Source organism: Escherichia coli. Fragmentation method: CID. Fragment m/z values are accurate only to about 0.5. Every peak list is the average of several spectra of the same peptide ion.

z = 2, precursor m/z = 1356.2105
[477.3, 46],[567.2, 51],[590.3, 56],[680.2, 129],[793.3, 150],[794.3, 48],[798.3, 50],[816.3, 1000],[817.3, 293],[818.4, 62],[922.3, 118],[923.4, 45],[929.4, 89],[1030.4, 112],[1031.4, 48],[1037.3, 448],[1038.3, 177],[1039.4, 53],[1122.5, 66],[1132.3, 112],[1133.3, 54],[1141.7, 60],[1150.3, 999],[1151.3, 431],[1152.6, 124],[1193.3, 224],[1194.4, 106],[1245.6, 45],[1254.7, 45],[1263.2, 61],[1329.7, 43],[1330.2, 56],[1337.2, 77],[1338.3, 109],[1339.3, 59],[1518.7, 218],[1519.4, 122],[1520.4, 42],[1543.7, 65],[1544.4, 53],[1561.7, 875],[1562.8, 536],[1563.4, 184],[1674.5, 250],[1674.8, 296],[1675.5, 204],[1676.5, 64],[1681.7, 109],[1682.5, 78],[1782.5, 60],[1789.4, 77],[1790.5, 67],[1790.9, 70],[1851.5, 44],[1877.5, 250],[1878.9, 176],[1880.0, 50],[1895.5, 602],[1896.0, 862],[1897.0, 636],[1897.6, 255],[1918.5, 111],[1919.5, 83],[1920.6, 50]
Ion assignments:
m/z 477.3: y5
m/z 590.3: y6 +I
m/z 816.3: y8 +PE
m/z 929.4: y9 +I
m/z 1030.4: y10 +T
m/z 1193.3: y11 +Y
m/z 1561.7: y15
m/z 1674.8: y16 +I
m/z 1141.7: y21 2+
m/z 1263.2: y24 2+ +ATA
m/z 567.2: b6
m/z 680.2: b7 +L
m/z 793.3: b8 +I
m/z 922.3: b9 +E
m/z 1037.3: b10 +D
m/z 1150.3: b11 +I
m/z 1518.7: b15
m/z 1681.7: b16 +Y
m/z 1896.0: b18 +TI
m/z 798.3: y8-H2O
m/z 1543.7: y15-H2O
m/z 1132.3: b11-H2O
m/z 1152.6: b22-H2O 2+
m/z 1122.5: a11
m/z 794.3: b8 13C
m/z 817.3: y8 13C
m/z 923.4: b9 13C
m/z 1031.4: y10 13C
m/z 1038.3: b10 13C
m/z 1133.3: b11-H2O 13C
m/z 1151.3: b11 13C
m/z 1194.4: y11 13C
m/z 1562.8: y15 13C
m/z 1682.5: b16 13C
m/z 1897.0: b18 13C
Possible identities:
  GEATAHLIEDIPTGIYTIPEISSVGK (very high, 99%)
PTMs: none
Chemical formula: C121H195N29O41
Theoretical neutral mass: 2710.4065 Da
Matched intensity: 72%
Bonds covered: 14 of 25
Protein match: Soluble pyridine nucleotide transhydrogenase (sthA, P27306)
Organism: Escherichia coli